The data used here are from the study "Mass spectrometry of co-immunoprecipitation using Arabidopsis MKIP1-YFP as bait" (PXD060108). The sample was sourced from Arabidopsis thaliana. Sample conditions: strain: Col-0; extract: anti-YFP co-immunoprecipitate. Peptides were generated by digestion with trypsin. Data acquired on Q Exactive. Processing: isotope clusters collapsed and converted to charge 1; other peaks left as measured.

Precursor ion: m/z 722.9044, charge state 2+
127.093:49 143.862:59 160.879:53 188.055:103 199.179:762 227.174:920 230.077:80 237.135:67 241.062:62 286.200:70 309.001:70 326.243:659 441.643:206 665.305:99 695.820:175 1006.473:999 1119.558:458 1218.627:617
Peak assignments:
ion	m/z
y10	1006.473
b2	227.174
a2	199.179
b3	326.243
y12	1218.627
y11	1119.558
y6	665.305
Best candidate: IIVLGNGLQSDTSK
Confidence in the match: 90%
Elemental formula: C62H109N17O22
Matched intensity: 82%
Cleavages seen: 4 of 13
Measured neutral mass: 1443.794 Da